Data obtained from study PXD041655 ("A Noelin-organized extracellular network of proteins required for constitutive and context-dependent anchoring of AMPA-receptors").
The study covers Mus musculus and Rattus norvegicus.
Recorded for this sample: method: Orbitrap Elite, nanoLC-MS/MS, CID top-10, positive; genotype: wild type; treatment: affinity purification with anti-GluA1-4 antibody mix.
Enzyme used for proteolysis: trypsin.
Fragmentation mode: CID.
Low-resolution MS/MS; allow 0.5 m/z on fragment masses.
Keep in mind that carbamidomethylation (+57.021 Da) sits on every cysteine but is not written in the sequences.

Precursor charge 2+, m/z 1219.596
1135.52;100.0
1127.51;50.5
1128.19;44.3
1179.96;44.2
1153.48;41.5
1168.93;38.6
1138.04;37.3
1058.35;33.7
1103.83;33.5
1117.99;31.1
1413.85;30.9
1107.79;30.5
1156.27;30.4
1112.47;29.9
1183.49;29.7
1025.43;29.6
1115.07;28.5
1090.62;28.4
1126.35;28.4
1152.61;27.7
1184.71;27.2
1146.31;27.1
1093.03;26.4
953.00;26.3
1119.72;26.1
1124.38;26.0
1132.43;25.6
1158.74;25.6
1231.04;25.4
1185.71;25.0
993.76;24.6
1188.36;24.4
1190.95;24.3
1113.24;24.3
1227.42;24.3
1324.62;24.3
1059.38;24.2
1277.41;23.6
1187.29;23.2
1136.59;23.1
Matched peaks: {"1153.48": "y10", "1413.85": "y12 +FL", "1025.43": "y9 or b10"}
Best hit: VNAEGTPEQVFLQLCTAIDSVF (60%)
Neutral mass: 2437.177 Da